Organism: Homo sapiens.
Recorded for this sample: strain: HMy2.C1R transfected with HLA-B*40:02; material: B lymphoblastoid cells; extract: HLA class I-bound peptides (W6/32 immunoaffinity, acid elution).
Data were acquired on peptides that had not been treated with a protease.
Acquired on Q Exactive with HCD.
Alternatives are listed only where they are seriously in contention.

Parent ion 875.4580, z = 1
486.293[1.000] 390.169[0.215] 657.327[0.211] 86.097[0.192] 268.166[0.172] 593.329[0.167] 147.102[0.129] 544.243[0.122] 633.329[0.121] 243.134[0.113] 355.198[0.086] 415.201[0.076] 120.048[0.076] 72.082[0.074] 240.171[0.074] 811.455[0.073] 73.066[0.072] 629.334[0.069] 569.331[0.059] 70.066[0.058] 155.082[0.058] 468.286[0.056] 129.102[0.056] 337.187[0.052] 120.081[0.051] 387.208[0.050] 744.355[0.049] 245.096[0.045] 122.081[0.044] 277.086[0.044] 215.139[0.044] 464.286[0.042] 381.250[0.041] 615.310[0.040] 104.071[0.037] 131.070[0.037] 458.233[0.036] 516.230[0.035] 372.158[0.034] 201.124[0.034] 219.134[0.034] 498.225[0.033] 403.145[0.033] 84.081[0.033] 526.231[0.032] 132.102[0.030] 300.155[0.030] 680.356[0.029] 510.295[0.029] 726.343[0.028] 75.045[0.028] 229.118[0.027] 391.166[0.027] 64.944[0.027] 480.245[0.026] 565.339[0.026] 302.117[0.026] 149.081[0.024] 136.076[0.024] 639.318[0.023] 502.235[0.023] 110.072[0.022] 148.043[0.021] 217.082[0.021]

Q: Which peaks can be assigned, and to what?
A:
m/z 132.102: y1 +L
m/z 219.134: y2 +S
m/z 486.293: y5 +PGI
m/z 633.329: y6 +M[Oxidation]
m/z 243.134: b2 +LE
m/z 390.169: b3 +M[Oxidation]
m/z 544.243: b5 +PG
m/z 657.327: b6 +I
m/z 744.355: b7 +S
m/z 201.124: y2-H2O
m/z 468.286: y5-H2O
m/z 569.331: y6-CH4SO
m/z 480.245: b5-CH4SO
m/z 526.231: b5-H2O
m/z 593.329: b6-CH4SO
m/z 639.318: b6-H2O
m/z 726.343: b7-H2O
m/z 215.139: a2
m/z 629.334: a6
m/z 811.455: parent-CH4SO
m/z 155.082: int(PG)
m/z 245.096: int(M[Oxidation]P)
m/z 268.166: int(PGI)
m/z 277.086: int(EM[Oxidation])
m/z 302.117: int(M[Oxidation]PG)
m/z 355.198: int(PGIS)
m/z 415.201: int(M[Oxidation]PGI)
m/z 70.066: imm(P)
m/z 86.097: imm(L/I)

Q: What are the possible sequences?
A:
  LEM[Oxidation]PGISL - firm

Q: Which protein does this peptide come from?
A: Triokinase/FMN cyclase (TKFC, Q3LXA3), residues 307 to 314.

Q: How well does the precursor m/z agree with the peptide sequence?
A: From the calculated m/z, 875.4543, an error of +4.2 ppm follows.

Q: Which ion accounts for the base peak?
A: You are looking at y5 at m/z 486.293, which corresponds to the last 5 residues (PGISL), charge 1+.

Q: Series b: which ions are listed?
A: b2, b3, b5, b6 and b7.